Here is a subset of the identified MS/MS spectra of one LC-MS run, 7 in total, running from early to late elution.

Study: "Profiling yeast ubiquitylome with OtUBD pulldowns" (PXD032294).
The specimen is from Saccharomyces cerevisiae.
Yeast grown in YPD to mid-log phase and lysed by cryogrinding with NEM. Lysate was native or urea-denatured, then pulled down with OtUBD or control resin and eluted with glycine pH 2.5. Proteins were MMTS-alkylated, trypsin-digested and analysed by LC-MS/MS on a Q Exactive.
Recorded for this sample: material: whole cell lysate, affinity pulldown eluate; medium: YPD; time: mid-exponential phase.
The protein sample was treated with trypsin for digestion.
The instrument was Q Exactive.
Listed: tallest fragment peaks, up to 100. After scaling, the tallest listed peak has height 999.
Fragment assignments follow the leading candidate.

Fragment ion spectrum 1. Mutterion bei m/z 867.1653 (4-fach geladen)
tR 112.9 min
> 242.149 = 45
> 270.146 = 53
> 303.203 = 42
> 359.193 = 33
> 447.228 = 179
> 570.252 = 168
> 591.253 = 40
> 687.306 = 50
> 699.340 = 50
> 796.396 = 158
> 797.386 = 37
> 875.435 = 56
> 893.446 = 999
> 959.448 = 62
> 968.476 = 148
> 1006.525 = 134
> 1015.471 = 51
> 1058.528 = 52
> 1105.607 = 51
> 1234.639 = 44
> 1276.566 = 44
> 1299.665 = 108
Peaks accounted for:
b3-18	270.15
y3	303.20
b4	359.19
y9^2+	447.23
int. PPHGSD	591.25
y7	699.34
y8	796.40
y9-18	875.44
y9	893.45
b18^2+	959.45
y10	1006.53
y11	1105.61
y12	1234.64
Sequence: ISSAGQQVTGYTHPDFNNQWEVLPPHGSDVGK
Conf.: 0.90
Cleavages seen: 9 of 31; Observed mass: 3464.632 Da

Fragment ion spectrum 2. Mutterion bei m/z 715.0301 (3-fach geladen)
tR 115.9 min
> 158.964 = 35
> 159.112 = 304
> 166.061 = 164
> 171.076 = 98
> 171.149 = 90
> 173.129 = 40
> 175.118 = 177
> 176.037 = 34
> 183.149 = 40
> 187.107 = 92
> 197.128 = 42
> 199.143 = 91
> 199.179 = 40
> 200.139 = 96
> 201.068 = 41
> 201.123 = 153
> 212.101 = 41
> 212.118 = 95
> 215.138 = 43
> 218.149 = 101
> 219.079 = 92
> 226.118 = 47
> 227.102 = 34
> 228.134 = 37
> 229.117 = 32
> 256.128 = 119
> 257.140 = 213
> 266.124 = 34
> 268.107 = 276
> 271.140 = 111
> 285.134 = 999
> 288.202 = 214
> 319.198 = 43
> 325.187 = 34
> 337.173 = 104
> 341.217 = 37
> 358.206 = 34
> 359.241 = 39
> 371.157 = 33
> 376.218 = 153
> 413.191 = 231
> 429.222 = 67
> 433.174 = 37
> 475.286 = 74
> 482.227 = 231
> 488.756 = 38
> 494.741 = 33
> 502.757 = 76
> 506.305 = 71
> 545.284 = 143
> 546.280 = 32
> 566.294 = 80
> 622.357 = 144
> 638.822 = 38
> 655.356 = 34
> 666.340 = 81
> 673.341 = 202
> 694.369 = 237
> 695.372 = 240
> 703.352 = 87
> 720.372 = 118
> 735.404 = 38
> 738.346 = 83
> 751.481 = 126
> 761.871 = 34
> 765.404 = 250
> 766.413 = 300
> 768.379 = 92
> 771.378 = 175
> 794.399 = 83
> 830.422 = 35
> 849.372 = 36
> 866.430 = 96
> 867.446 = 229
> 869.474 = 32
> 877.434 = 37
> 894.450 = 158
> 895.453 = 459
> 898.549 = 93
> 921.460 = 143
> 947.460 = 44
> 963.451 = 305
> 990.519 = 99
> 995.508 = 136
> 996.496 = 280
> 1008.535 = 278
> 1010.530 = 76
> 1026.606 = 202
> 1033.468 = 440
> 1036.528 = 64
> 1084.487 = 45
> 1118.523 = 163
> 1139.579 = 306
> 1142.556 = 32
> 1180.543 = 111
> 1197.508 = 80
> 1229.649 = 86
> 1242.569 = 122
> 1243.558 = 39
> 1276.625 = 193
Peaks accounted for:
y2-18	200.14
y2-17	201.12
y2	218.15
a2	257.14
b2	285.13
y3	319.20
y4-18	358.21
y4	376.22
b3	413.19
y5	475.29
b9^2+	502.76
y6	622.36
y12^2+	638.82
b12-18^2+	666.34
b7	768.38
y8	794.40
y16^2+	830.42
b8	867.45
y9-18	877.43
y9	895.45
y18-17^2+	921.46
b18^2+	963.45
y10-18	990.52
y10	1008.54
b10-17	1118.52
y11	1139.58
y12	1276.63
Sequence: FHQAGINVHMLTGDFVGTAK
Conf.: 0.99
Cleavages seen: 14 of 19; Observed mass: 2142.068 Da

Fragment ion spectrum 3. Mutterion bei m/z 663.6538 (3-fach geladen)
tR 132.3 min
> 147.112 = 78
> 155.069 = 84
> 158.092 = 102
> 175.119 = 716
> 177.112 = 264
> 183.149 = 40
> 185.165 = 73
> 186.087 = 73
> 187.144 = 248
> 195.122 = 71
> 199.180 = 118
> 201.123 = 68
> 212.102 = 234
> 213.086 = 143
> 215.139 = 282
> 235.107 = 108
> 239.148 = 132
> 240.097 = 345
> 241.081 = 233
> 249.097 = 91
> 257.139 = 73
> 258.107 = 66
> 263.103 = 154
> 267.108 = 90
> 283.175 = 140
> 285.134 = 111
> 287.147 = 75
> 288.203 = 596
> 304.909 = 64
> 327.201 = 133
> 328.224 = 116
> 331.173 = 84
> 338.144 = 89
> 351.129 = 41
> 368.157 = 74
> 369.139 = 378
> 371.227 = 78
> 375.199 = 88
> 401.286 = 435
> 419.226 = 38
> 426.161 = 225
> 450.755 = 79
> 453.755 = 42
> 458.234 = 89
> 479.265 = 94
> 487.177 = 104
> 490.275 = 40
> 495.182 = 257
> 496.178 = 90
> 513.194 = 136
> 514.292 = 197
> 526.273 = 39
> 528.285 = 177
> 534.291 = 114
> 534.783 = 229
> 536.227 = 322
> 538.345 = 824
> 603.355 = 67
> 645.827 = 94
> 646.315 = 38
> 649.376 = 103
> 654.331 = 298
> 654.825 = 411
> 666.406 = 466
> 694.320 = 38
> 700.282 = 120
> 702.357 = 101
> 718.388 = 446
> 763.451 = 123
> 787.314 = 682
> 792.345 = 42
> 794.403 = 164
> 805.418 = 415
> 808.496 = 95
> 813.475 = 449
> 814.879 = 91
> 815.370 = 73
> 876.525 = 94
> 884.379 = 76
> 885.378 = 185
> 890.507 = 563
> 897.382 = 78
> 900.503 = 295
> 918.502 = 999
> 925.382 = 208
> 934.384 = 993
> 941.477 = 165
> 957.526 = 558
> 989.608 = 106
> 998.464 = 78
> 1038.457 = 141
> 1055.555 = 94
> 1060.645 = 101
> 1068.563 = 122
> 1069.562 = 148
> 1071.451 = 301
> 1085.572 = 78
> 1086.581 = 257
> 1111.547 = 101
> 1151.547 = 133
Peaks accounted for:
y1-17	158.09
y1	175.12
b8-18^2+	450.76
y3	487.18
b4	490.28
b9^2+	528.29
y8^2+	536.23
b5	603.36
y5	700.28
b12^2+	702.36
b6	718.39
y6	787.31
b7	805.42
a8	890.51
b8-18	900.50
b8	918.50
y7	934.38
b9	1055.56
y8	1071.45
Sequence: RGLYLDSLHFSNVYC[Methylthio]R
Conf.: 0.99
Cleavages seen: 11 of 15; Observed mass: 1987.940 Da

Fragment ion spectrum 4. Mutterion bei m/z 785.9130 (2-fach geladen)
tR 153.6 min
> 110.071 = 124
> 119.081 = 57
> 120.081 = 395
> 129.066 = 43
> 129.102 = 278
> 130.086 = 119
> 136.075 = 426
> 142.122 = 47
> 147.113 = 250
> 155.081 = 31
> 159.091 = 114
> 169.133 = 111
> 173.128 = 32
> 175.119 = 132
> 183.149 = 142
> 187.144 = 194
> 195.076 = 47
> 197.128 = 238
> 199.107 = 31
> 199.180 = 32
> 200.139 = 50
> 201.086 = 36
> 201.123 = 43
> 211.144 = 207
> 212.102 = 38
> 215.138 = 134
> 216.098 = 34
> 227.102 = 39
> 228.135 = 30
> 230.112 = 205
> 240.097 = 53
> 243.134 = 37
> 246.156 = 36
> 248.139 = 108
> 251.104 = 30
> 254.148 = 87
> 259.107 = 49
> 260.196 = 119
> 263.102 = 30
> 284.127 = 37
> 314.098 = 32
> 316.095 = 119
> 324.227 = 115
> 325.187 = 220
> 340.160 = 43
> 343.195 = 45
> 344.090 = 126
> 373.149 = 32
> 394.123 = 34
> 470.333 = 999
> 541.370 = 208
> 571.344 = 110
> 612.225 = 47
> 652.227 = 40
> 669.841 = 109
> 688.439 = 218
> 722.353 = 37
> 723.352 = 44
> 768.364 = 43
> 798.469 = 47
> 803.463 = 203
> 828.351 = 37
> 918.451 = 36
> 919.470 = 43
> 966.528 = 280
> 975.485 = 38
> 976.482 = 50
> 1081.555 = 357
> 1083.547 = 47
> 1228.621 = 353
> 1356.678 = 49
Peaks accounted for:
Imm-F	120.08
y1-18	129.10
y1-17	130.09
Imm-Y	136.08
y1	147.11
int. PL-28	183.15
a2	187.14
b2-18	197.13
int. PL	211.14
int. TQ-18	212.10
b2	215.14
int. TQ	230.11
y2	260.20
int. FD	263.10
int. PLL	324.23
b3-18	325.19
b3	343.20
int. DYD	394.12
y4	470.33
y5	541.37
y11-18^2+	669.84
y6	688.44
y7	803.46
y8	966.53
y9	1081.56
y10	1228.62
y11	1356.68
Sequence: ITQFDYDFAPLLK
Conf.: 0.99
Cleavages seen: 10 of 12; Observed mass: 1569.811 Da

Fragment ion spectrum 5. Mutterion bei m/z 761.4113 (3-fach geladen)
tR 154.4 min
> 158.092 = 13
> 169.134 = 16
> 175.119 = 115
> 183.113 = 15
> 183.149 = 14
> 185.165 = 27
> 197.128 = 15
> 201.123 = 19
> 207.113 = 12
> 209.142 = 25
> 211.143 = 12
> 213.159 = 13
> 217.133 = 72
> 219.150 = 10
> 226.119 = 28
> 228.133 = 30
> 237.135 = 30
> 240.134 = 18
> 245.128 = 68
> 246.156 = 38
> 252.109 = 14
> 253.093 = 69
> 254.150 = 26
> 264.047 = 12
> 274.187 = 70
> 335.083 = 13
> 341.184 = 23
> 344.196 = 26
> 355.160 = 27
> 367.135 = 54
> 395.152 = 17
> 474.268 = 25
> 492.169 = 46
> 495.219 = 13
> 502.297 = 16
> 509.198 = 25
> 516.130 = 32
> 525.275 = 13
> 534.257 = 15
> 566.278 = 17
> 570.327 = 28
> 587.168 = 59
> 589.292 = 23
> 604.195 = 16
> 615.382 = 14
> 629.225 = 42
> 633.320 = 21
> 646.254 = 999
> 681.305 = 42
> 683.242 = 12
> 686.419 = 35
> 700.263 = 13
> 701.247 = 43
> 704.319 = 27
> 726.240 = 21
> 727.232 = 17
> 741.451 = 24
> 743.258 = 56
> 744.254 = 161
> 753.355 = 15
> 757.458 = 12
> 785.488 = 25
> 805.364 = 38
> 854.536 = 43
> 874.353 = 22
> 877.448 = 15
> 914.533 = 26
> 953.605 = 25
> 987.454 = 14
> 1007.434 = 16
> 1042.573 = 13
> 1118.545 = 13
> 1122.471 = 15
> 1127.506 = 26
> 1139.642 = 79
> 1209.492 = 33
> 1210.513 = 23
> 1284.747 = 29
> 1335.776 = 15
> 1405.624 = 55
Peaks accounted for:
y1-17	158.09
y1	175.12
y2	274.19
y4	502.30
y10^2+	570.33
y5	615.38
y6	686.42
y7	785.49
y8	914.53
y10	1139.64
Sequence: ESGIDGALVVTTPQEVALLDVR
Conf.: 0.90
Cleavages seen: 8 of 21; Observed mass: 2281.212 Da

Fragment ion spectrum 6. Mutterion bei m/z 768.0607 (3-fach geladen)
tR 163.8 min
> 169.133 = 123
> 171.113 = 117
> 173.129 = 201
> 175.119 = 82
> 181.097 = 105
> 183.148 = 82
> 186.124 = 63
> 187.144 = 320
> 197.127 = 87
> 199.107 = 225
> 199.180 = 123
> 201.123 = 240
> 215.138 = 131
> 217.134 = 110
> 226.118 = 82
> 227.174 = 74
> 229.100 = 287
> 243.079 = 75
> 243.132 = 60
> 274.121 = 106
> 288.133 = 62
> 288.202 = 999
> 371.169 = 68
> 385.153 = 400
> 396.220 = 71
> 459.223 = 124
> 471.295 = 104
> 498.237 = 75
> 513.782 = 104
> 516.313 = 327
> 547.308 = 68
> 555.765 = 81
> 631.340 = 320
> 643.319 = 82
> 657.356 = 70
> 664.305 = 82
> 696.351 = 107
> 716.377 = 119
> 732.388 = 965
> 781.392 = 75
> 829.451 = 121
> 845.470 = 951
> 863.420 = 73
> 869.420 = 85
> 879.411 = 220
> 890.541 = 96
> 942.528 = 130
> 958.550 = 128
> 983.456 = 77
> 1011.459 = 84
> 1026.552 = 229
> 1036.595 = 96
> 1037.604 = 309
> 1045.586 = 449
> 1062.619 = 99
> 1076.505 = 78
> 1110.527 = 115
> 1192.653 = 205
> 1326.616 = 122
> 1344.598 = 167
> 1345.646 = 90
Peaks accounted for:
a2	173.13
y1	175.12
int. LT-28	187.14
int. LT-18	197.13
int. IL-28	199.18
b2	201.12
int. LT	215.14
int. IL	227.17
y2	288.20
y4	516.31
b10^2+	555.77
y5	631.34
b12-17^2+	664.31
y6	732.39
y7	845.47
y8	958.55
a9	983.46
b9	1011.46
y9	1045.59
b10	1110.53
y10	1192.65
b12-18	1326.62
Sequence: LSM[Oxidation]ESPHVNVFSILTDLDIR
Conf.: 0.98
Cleavages seen: 11 of 19; Observed mass: 2301.160 Da

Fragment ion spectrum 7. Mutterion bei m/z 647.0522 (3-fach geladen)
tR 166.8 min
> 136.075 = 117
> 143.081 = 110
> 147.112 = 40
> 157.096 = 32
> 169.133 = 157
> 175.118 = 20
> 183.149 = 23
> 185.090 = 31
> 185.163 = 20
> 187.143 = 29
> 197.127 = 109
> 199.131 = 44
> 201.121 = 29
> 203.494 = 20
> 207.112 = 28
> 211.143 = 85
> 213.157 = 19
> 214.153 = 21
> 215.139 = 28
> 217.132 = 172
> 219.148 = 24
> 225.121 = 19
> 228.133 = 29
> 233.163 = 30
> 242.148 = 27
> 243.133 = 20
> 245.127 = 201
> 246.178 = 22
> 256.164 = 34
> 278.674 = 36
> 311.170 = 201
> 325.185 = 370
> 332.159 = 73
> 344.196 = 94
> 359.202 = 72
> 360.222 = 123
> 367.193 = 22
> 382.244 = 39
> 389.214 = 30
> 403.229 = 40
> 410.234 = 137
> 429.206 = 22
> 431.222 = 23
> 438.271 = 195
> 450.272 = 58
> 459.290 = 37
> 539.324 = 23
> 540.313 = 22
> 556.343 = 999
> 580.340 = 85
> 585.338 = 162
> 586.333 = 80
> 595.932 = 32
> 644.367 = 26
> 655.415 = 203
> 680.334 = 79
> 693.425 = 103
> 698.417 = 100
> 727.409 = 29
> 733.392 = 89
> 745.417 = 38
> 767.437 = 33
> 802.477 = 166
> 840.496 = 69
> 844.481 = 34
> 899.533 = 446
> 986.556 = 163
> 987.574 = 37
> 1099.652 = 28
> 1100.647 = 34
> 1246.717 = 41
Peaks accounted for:
b2	143.08
y1	147.11
int. SP-28	157.10
int. PV-28	169.13
int. LP-28	183.15
int. SP	185.09
int. PV	197.13
int. IS	201.12
int. LP	211.14
int. QL-28	214.15
int. PF-28	217.13
int. VQ	228.13
int. QL	242.15
int. PF	245.13
y2	246.18
b3	256.16
y5^2+	278.67
int. PVN	311.17
int. PVQ	325.19
int. SPF	332.16
int. PFV	344.20
y3	360.22
int. QLF	389.21
int. VPVN	410.23
int. LPVQ	438.27
y8^2+	450.27
y4	459.29
y5-17	539.32
int. PFVPV	540.31
y5	556.34
b6	580.34
int. PVQLF	585.34
y6	655.42
b7	693.43
int. PVQLFI	698.42
y7	802.48
b8	840.50
y8	899.53
y9	986.56
y10	1099.65
y10 M+1	1100.65
y11	1246.72
Sequence: AALPVQLFISPFVPVNVK
Conf.: 0.99
Cleavages seen: 14 of 17; Observed mass: 1938.135 Da